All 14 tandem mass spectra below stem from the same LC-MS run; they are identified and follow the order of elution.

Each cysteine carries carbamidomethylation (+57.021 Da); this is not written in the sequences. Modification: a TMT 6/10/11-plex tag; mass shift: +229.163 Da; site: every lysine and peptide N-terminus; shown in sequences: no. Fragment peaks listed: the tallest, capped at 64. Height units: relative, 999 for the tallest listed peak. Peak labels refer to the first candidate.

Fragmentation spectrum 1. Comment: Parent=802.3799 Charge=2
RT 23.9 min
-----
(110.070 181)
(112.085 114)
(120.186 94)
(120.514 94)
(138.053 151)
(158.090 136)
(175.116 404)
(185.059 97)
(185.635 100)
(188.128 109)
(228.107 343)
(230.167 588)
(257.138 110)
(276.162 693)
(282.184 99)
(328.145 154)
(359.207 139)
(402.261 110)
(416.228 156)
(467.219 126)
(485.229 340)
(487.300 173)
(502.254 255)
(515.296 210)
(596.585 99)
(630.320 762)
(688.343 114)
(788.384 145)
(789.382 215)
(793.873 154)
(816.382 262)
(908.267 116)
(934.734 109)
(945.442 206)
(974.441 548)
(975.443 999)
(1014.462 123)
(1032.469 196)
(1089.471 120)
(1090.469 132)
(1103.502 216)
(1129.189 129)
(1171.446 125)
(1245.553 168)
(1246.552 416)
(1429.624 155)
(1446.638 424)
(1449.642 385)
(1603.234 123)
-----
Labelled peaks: y1 at 175.116, y2 at 276.162, y4 at 502.254, y7 at 788.384, y9 at 974.441, y10 at 1089.471, y12 at 1245.553, b1 at 359.207, b2 at 416.228, b3 at 515.296, b4 at 630.320, b6 at 816.382, y1-NH3 at 158.090, y4-NH3 at 485.229, a3 at 487.300, precursor-NH3++ at 793.873, int PET at 328.145, imm(R-NH3) at 112.085, intact tag at 230.167, y10 M+1 at 1090.469
Possible peptides:
1. EGVDGEQSAPETR | 99%

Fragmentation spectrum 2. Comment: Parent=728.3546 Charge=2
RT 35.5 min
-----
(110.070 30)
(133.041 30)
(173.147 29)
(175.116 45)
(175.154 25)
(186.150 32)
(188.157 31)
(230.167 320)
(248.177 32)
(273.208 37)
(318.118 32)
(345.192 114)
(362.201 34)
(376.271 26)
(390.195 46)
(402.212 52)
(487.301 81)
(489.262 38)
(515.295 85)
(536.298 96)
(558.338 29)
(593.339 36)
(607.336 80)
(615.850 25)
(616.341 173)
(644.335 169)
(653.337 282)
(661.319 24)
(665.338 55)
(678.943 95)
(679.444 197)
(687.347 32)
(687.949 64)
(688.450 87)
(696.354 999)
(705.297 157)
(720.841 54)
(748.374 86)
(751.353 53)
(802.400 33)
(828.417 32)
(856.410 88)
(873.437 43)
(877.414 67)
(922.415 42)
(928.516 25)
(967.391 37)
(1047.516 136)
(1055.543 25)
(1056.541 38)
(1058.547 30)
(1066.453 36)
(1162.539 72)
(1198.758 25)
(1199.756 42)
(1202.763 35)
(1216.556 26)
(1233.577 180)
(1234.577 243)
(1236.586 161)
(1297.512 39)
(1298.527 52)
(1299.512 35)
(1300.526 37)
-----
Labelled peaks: y2 at 536.298, y3 at 665.338, b1 at 345.192, b2 at 402.212, b3 at 515.295, b4 at 644.335, y4-CH4SO at 748.374, y5-CH4SO at 877.414, y7-CH4SO at 1047.516, b6-CH4SO at 856.410, a3 at 487.301, a4 at 616.341, precursor-CH4SO++ at 696.354, imm(C(cam)) at 133.041, intact tag at 230.167
Possible peptides:
1. DGLEM(ox)EKC | 90%

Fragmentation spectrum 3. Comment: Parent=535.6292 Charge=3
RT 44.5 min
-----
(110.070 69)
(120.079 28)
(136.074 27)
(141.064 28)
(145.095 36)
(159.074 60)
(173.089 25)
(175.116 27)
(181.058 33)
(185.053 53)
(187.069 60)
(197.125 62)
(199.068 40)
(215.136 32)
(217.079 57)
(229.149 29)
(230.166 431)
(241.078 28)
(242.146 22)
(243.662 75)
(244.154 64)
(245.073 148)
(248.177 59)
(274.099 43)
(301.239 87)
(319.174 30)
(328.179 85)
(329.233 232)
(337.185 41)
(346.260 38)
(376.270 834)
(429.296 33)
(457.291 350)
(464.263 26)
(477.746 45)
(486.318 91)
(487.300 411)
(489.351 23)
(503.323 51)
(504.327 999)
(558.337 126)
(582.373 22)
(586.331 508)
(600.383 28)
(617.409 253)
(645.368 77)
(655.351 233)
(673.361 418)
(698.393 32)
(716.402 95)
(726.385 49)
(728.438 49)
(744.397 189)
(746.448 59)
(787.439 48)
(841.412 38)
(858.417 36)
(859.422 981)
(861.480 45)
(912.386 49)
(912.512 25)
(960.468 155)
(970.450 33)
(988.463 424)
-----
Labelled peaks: y1 at 376.270, y2 at 504.327, y3 at 617.409, y4 at 746.448, y5 at 861.480, b1 at 329.233, b2 at 457.291, b3 at 586.331, b4 at 673.361, b5 at 744.397, b6 at 859.422, b7 at 988.463, y2-H2O at 486.318, y2-NH3 at 487.300, y2-NH3++ at 244.154, y3-NH3 at 600.383, y4-H2O at 728.438, b4-H2O at 655.351, b5-H2O at 726.385, b6-H2O at 841.412, b7-H2O at 970.450, a1 at 301.239, a2 at 429.296, a3 at 558.337, a4 at 645.368, a5 at 716.402, a7 at 960.468, int SA-H2O at 141.064, int SA at 159.074, int AD at 187.069, int ES-H2O at 199.068, int ES at 217.079, int LQ at 242.146, int DE at 245.073, int SAD at 274.099, intact tag at 230.166
Possible peptides:
1. VQESADELQK | 99%

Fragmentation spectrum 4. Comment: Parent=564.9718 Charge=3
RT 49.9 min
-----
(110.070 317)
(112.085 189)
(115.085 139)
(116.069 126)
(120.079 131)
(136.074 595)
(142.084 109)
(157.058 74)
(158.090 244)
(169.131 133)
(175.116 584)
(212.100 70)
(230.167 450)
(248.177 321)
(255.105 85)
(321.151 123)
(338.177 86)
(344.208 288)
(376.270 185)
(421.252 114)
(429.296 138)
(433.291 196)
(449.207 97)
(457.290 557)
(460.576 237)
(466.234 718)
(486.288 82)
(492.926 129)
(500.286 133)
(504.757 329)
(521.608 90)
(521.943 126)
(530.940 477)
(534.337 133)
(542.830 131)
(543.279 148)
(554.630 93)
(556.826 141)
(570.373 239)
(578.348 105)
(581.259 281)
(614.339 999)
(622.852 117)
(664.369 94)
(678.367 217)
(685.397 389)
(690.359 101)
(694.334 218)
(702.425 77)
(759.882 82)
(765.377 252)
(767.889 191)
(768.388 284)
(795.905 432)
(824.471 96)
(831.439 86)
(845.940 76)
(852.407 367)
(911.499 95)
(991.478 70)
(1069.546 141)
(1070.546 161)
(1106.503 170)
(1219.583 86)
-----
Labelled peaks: y1 at 175.116, y2 at 338.177, y3 at 466.234, y4 at 581.259, y6 at 765.377, y7 at 852.407, y8++ at 504.757, b1 at 344.208, b2 at 457.290, b3 at 570.373, b4 at 685.397, b5++ at 421.252, b7++ at 500.286, b8++ at 556.826, b9++ at 614.339, b10++ at 678.367, y1-NH3 at 158.090, y2-NH3 at 321.151, y3-NH3 at 449.207, y8-NH3 at 991.478, y9-NH3 at 1106.503, y10-NH3 at 1219.583, b5-NH3 at 824.471, b6-NH3 at 911.499, a2 at 429.296, imm(R-NH3) at 112.085, imm(Y) at 136.074, intact tag at 230.167
Possible peptides:
1. NLIDRSALDQYR | 99%

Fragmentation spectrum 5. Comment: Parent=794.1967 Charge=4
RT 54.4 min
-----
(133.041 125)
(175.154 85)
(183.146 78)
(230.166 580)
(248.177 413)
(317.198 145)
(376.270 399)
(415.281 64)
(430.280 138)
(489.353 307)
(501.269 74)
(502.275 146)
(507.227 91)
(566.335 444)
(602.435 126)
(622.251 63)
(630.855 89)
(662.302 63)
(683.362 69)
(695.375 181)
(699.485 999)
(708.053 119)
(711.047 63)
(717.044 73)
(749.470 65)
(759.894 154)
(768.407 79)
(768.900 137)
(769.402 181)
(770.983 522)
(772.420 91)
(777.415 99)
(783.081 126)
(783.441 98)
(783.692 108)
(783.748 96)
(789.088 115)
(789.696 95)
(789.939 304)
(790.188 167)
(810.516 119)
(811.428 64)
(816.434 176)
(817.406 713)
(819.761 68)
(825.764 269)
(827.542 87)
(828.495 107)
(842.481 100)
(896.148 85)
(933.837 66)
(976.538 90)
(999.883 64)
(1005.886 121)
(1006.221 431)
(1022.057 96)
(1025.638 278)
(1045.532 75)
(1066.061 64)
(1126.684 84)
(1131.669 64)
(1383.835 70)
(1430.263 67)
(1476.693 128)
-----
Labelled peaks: y1 at 376.270, y2 at 489.353, y3 at 602.435, y4 at 699.485, y5 at 827.542, y7 at 1025.638, y8 at 1126.684, y10++ at 770.983, y11++ at 828.495, y14++ at 1022.057, b1 at 317.198, b2 at 430.280, b6 at 1131.669, b6++ at 566.335, b7++ at 630.855, b8++ at 695.375, b9++ at 759.894, b10++ at 817.406, b12+++ at 683.362, b13+++ at 717.044, b15+++ at 783.081, b16+++ at 825.764, y5-NH3 at 810.516, b13-H2O++ at 1066.061, precursor-H2O++++ at 789.696, precursor-NH3++++ at 789.939, int GK at 415.281, intact tag at 230.166, precursor-NH3++++ M+1 at 790.188
Possible peptides:
1. SITQKDEEEDGKTPTQPLLK | 99%

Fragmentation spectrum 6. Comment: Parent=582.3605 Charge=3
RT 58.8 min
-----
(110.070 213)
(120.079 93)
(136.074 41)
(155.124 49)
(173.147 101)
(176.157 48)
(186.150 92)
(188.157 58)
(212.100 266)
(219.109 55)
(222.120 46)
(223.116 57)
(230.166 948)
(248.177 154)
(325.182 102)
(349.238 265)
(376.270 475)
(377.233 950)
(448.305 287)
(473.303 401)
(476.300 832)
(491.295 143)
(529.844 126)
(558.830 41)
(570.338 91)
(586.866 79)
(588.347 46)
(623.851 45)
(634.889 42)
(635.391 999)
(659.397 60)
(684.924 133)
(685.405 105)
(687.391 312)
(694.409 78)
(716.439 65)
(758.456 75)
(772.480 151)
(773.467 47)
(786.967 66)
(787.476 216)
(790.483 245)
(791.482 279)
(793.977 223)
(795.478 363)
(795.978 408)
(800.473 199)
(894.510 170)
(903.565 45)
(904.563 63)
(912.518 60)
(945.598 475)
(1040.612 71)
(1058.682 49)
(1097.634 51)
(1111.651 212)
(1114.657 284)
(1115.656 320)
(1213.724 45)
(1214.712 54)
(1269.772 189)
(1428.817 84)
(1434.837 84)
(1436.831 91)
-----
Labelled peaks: y1 at 376.270, y2 at 491.295, y4 at 945.598, y4++ at 473.303, y5 at 1058.682, y5++ at 529.844, y6++ at 586.866, y7 at 1269.772, y7++ at 635.391, y8++ at 684.924, b1 at 377.233, b2 at 476.300, b4 at 687.391, b5 at 800.473, b8++ at 685.405, a1 at 349.238, a2 at 448.305, a4 at 659.397, a5 at 772.480, int PN at 212.100, int PNL at 325.182, int PKD at 570.338, int PNLPKD at 894.510, imm(F) at 120.079, intact tag at 230.166
Possible peptides:
1. FVPNLPKDK | 99%

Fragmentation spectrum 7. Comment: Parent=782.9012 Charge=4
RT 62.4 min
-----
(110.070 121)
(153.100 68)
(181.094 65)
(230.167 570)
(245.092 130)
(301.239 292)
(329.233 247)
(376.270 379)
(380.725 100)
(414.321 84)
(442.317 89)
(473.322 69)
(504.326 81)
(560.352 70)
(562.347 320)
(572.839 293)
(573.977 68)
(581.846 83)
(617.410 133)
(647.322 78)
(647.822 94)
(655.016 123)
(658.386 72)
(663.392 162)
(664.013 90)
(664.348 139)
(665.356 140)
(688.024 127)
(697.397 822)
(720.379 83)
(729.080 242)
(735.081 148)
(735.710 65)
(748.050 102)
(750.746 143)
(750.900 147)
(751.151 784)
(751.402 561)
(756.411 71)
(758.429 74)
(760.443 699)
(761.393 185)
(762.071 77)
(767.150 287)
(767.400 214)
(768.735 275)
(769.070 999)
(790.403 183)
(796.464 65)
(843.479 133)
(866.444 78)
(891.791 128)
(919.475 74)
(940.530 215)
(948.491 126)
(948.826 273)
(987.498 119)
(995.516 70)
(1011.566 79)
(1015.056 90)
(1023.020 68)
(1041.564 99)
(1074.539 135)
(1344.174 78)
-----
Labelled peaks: y1 at 376.270, y2 at 562.347, y3 at 663.392, y4 at 760.443, y4++ at 380.725, b1 at 329.233, b2 at 442.317, b5 at 761.393, y5-CH4SO at 843.479, y6-CH4SO at 940.530, y6-NH3 at 987.498, y7-CH4SO at 1011.566, b5-CH4SO at 697.397, b6-CH4SO at 796.464, a1 at 301.239, a2 at 414.321, intact tag at 230.167
Possible peptides:
1. VLM(ox)GDVPDRGGRPSELEAPM(ox)PTWK | 90%

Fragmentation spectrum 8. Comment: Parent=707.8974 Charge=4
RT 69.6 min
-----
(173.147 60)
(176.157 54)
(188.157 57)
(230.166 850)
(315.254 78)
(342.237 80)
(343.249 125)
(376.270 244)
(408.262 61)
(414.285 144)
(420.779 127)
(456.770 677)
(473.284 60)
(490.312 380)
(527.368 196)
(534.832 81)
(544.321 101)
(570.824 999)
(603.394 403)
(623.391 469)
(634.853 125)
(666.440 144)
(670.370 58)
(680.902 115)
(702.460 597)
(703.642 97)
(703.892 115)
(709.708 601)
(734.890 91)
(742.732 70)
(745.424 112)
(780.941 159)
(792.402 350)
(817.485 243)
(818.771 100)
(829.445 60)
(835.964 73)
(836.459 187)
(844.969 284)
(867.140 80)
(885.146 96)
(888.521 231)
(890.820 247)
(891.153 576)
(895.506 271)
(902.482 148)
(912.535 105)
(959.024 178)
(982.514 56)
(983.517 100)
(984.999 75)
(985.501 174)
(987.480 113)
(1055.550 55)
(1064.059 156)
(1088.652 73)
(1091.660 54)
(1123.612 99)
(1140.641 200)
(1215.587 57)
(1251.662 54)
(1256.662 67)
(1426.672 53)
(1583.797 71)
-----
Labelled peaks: y1 at 376.270, y2 at 490.312, y3 at 603.394, y4 at 702.460, y5 at 817.485, y6 at 888.521, y7++ at 623.391, y8++ at 680.902, y9++ at 745.424, y10++ at 780.941, y11++ at 844.969, y12++ at 902.482, y13++ at 959.024, y18+++ at 829.445, b1 at 343.249, b2 at 414.285, b3 at 527.368, b4++ at 342.237, b6 at 912.535, b6++ at 456.770, b8 at 1140.641, b8++ at 570.824, b9++ at 634.853, b10++ at 670.370, b11++ at 734.890, b12 at 1583.797, b12++ at 792.402, b15++ at 1064.059, b15+++ at 709.708, b16+++ at 742.732, y2-NH3 at 473.284, y11-H2O++ at 835.964, y11-NH3++ at 836.459, b4-NH3 at 666.440, b6-NH3 at 895.506, b8-NH3 at 1123.612, b9-NH3 at 1251.662, b15-NH3++ at 1055.550, a1 at 315.254, precursor-NH3++++ at 703.642, int DKA at 544.321, intact tag at 230.166, precursor-NH3++++ M+1 at 703.892
Possible peptides:
1. IALRNDLDQAEDKADVLNK | 99%

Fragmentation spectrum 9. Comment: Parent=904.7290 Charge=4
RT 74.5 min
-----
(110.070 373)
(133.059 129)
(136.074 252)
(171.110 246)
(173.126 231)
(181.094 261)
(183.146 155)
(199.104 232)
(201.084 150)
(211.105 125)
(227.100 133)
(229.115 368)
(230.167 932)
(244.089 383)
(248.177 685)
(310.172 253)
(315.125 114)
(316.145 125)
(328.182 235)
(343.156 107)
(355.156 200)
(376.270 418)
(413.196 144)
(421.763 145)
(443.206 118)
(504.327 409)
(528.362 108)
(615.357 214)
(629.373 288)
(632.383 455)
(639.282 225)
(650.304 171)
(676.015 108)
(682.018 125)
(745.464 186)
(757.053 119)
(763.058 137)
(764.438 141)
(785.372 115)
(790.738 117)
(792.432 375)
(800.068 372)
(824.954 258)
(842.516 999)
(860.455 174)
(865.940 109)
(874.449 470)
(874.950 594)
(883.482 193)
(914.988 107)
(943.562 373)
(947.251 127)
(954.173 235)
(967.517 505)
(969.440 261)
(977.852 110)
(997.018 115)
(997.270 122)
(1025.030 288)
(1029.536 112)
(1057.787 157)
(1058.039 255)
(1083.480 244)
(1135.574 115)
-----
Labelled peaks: y1 at 376.270, y2 at 504.327, y3 at 632.383, y4 at 745.464, y5 at 842.516, y5++ at 421.763, y6 at 943.562, b6 at 969.440, b7 at 1083.480, b9++ at 639.282, b11++ at 874.449, b16+++ at 757.053, y3-NH3 at 615.357, b11-NH3++ at 865.940, int PEQ at 355.156, int GIK at 528.362, int PPTPEQ at 650.304, imm(H) at 110.070, imm(Y) at 136.074, intact tag at 230.167, b11++ M+1 at 874.950
Possible peptides:
1. YTLCSDNHGIKPPTPEQYLTPLQQK | 90%

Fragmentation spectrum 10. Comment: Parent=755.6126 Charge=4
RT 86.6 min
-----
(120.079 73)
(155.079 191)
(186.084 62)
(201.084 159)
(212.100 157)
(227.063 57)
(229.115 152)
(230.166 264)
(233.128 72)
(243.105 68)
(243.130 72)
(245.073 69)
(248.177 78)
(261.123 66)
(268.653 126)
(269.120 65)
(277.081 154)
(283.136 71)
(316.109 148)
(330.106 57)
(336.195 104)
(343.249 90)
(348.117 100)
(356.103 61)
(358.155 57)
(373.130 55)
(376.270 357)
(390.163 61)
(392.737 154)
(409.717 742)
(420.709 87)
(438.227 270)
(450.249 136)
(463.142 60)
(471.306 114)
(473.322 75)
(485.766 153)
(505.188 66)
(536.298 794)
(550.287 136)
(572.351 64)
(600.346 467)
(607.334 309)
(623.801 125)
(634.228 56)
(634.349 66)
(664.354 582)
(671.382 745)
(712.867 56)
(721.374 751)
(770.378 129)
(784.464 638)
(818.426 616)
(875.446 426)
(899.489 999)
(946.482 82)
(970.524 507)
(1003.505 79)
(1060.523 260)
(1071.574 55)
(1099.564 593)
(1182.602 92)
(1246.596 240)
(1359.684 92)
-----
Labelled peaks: y1 at 376.270, y2 at 536.298, y2++ at 268.653, y3 at 607.334, y4 at 664.354, y5 at 721.374, y6 at 818.426, y6++ at 409.717, y7 at 875.446, y7++ at 438.227, y8 at 946.482, y9 at 1003.505, y10 at 1060.523, b1 at 343.249, b2 at 471.306, b3 at 600.346, b4 at 671.382, b5 at 784.464, b6 at 899.489, b7 at 970.524, b8 at 1099.564, b9 at 1246.596, b10 at 1359.684, b9-CH4SO at 1182.602, a3 at 572.351, a8 at 1071.574, int GP at 155.079, int GGA at 186.084, int EA at 201.084, int GPG at 212.100, int ED-H2O at 227.063, int LD at 229.115, int M(ox)L-CO at 233.128, int GGAG at 243.105, int LE at 243.130, int ED at 245.073, int M(ox)L at 261.123, int GPGG at 269.120, int EM(ox) at 277.081, int GAGP at 283.136, int DAE at 316.109, int AEM(ox)-H2O at 330.106, int AEM(ox) at 348.117, int LED at 358.155, int DEAG at 373.130, int EM(ox)L at 390.163, int DAEM(ox) at 463.142, int M(ox)LED at 505.188, intact tag at 230.166
Possible peptides:
1. LQEALDAEM(ox)LEDEAGVGGAGPGGACK | 99%

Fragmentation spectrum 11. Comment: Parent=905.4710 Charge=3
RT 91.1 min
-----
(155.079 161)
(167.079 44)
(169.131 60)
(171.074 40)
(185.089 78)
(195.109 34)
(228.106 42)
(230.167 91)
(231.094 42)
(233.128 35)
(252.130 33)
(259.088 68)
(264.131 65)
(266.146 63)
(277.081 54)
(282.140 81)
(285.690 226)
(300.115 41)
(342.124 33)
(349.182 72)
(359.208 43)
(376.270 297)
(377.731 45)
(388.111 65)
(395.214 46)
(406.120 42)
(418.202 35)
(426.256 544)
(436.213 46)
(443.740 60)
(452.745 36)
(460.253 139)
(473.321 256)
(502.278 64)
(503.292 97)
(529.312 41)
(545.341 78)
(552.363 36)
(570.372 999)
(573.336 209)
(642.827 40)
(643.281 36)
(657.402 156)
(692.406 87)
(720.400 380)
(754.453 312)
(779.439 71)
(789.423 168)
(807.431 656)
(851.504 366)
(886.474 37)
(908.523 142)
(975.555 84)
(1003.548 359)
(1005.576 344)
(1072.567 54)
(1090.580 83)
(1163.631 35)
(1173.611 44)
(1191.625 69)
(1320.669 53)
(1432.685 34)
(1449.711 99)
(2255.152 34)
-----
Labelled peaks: y1 at 376.270, y2 at 473.321, y3 at 570.372, y3++ at 285.690, y4 at 657.402, y5 at 754.453, y5++ at 377.731, y6 at 851.504, y6++ at 426.256, y7 at 908.523, y8 at 1005.576, y8++ at 503.292, y19 at 2255.152, b1 at 359.208, b2 at 460.253, b3 at 573.336, b4 at 720.400, b5 at 807.431, b7 at 1003.548, b8 at 1090.580, b9 at 1191.625, b10 at 1320.669, b11 at 1449.711, y3-H2O at 552.363, b5-H2O at 789.423, b6-H2O at 886.474, b8-H2O at 1072.567, b9-H2O at 1173.611, a3 at 545.341, a4 at 692.406, a5 at 779.439, a7 at 975.555, a9 at 1163.631, int PG at 155.079, int SP-H2O at 167.079, int SP at 185.089, int PP at 195.109, int TE at 231.094, int PGP at 252.130, int EE at 259.088, int PPS-H2O at 264.131, int EM(ox) at 277.081, int PPS at 282.140, int PGPP at 349.182, int EEM(ox)-H2O at 388.111, int EEM(ox) at 406.120, int PGPPS at 436.213, int PVSTEE at 643.281, intact tag at 230.167
Possible peptides:
1. ETLFSPVSTEEM(ox)LPGPPSPPK | 99%

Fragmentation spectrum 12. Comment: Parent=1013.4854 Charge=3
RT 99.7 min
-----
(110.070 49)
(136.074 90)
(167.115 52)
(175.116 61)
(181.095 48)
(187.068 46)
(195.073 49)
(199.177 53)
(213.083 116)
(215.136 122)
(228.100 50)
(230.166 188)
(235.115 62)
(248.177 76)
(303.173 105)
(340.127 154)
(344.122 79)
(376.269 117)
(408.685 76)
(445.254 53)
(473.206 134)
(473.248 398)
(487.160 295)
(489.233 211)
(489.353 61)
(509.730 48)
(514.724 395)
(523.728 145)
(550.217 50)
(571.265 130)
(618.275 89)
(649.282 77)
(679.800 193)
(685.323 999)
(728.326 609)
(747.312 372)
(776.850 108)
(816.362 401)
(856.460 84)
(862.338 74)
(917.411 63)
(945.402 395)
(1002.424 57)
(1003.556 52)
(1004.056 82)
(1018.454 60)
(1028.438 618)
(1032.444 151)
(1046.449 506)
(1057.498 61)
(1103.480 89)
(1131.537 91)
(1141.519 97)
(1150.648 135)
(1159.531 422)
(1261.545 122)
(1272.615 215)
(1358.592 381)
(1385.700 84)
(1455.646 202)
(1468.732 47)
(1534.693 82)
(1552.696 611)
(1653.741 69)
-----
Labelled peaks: y1 at 175.116, y3 at 303.173, y5 at 489.233, y6 at 618.275, y7 at 747.312, y8 at 862.338, y10 at 1032.444, y11 at 1103.480, y13 at 1261.545, y14 at 1358.592, y14++ at 679.800, y15 at 1455.646, y15++ at 728.326, y16 at 1552.696, y16++ at 776.850, y17 at 1653.741, b3 at 473.248, b5 at 685.323, b6 at 816.362, b7 at 945.402, b8 at 1046.449, b9 at 1159.531, b10 at 1272.615, b11 at 1385.700, y16-H2O at 1534.693, b8-H2O at 1028.438, b9-H2O at 1141.519, b12-H2O at 1468.732, a3 at 445.254, a7 at 917.411, a8 at 1018.454, a9 at 1131.537, int GE at 187.068, int PD at 213.083, int TL at 215.136, int PDM at 344.122, intact tag at 230.166
Possible peptides:
1. GGEPDMETLILTPPPGTAGLDEEGEAGR | 99%

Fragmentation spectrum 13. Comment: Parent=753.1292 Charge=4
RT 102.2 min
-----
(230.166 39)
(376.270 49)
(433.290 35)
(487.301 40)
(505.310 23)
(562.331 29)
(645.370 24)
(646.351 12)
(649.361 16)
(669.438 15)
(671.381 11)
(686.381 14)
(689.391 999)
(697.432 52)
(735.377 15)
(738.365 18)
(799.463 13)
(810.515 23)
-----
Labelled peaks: y1 at 376.270, y2 at 433.290, y3 at 562.331, y4 at 649.361, b3 at 487.301, b5 at 697.432, b6 at 810.515, a5 at 669.438, intact tag at 230.166
Possible peptides:
1. SIGPLLSSSDNFLLDTQNDNSEGK | 90%

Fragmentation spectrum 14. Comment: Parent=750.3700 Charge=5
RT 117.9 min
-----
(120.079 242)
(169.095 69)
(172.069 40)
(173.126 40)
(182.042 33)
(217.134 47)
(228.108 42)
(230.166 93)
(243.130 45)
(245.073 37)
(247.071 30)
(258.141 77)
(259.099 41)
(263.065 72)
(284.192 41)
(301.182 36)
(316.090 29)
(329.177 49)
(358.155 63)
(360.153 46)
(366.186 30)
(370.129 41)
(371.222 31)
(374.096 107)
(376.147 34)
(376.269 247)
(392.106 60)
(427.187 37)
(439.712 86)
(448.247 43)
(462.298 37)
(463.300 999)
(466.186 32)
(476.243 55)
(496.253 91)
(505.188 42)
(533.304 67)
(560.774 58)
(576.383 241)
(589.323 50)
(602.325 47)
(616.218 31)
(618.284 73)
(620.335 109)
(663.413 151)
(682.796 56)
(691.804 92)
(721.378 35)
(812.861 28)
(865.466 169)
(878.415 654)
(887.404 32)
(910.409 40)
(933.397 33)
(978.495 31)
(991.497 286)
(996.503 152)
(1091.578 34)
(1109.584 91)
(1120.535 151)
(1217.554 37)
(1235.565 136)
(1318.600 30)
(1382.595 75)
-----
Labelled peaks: y1 at 376.269, y2 at 463.300, y3 at 576.383, y4 at 663.413, y6 at 865.466, y7 at 996.503, y8 at 1109.584, b3 at 533.304, b4 at 620.335, b6 at 878.415, b7 at 991.497, b8 at 1120.535, b9 at 1235.565, b10 at 1382.595, y7-H2O at 978.495, y8-H2O at 1091.578, b4-H2O at 602.325, b9-H2O at 1217.554, b10-CH4SO at 1318.600, int PA at 169.095, int GN at 172.069, int EL at 243.130, int ED at 245.073, int MD at 247.071, int SGI at 258.141, int SGN at 259.099, int DM(ox) at 263.065, int GII at 284.192, int ASGI at 329.177, int LED at 358.155, int IMD at 360.153, int SGII at 371.222, int EDM(ox)-H2O at 374.096, int DM(ox)L at 376.147, int EDM(ox) at 392.106, int LEDM(ox) at 505.188, imm(F) at 120.079, intact tag at 230.166
Possible peptides:
1. TTTSEELEDM(ox)LESGNPAIFASGIIMDSSISK | 90%

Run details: The sample was taken from Mus musculus. Sample details: run type: fraction series; material: striatum; mixed conditions: vehicle + L-dopa and sitagliptin + L-dopa; fraction: fraction 01. Protease: trypsin. Instrument: Orbitrap Exploris 240 (fragmentation by HCD).